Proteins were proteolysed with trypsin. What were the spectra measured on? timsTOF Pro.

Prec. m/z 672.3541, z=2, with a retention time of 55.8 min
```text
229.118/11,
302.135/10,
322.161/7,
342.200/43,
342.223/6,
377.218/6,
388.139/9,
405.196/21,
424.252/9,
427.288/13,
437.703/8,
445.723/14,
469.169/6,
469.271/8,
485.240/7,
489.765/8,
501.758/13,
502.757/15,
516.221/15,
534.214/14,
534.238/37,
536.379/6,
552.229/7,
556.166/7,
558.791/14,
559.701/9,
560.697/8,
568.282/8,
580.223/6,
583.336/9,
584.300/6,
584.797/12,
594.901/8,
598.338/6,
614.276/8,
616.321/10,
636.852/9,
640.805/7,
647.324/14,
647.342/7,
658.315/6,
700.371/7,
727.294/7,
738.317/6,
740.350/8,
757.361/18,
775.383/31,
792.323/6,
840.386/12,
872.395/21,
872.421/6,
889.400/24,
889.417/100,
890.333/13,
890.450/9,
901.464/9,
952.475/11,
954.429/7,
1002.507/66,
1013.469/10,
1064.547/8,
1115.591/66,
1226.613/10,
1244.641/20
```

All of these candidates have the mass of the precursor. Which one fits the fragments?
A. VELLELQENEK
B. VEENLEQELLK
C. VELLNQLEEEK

The answer is C.

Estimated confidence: high, 99%
Assigned peaks:
mz,ion
405.196,y3
534.238,y4
647.324,y5
775.383,y6
889.417,y7
1002.507,y8
501.758,y8^2
1115.591,y9
1244.641,y10
229.118,b2
342.200,b3
757.361,y6-18
872.395,y7-17
1226.613,y10-18